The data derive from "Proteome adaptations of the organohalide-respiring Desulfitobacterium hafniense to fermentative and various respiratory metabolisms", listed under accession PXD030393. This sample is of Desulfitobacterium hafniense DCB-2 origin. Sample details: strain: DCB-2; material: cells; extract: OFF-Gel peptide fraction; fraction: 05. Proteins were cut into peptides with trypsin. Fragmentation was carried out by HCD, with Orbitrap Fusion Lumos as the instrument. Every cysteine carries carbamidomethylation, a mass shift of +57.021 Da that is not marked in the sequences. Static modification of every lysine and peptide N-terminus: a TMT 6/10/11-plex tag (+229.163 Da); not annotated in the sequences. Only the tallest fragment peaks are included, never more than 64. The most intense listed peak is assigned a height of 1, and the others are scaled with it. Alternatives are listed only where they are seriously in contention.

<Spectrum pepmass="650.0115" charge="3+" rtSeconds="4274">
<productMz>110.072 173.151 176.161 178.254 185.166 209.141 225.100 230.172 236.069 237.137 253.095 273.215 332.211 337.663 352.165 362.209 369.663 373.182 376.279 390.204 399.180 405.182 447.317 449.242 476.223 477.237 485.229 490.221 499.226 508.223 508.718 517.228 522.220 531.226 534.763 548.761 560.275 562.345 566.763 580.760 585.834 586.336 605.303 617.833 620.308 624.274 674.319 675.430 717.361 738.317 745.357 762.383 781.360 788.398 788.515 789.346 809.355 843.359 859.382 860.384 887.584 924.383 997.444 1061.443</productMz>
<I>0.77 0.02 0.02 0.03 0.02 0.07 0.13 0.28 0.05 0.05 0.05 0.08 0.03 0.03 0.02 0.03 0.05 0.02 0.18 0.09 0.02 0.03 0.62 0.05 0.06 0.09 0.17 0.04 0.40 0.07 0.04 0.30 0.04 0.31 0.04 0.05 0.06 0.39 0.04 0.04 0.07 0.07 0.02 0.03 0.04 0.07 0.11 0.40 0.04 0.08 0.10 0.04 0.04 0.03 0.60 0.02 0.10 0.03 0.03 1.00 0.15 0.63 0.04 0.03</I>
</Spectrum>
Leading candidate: CSM(ox)NADHVLLDAK, 99%
Modifications: oxidation on M3 | Chemical formula: C76[13C]8H140N20[15N]2O26S2 | Precursor error: +8.6 ppm | Protein: 3-hydroxyacyl-CoA dehydrogenase NAD-binding (Dhaf_4532, B8FWN5) | Protein's organism: Desulfitobacterium hafniense | Order taken from the database: none
Fragment assignments: b6-CH4SO+ (860.384); H immonium (110.072); b6+ (924.383); y2+ (447.317); y5+ (788.515); y4+ (675.430); y3+ (562.345); b7++ (531.226); intact tag (230.172); y1+ (376.279); y6+ (887.584); int DH-CO (225.100); b4-CH4SO+ (674.319); b5+ (809.355); b5-CH4SO+ (745.357); b1+ (390.204); b2+ (477.237); b4+ (738.317); int HV-CO (209.141); b3+ (624.274); b3-CH4SO+ (560.275); int HV (237.137); a2+ (449.242); int DH (253.095); b7-CH4SO+ (997.444); b8++ (580.760); b7-H2O++ (522.220); a5+ (781.360); b7+ (1061.443); a1+ (362.209); int DHV (352.165)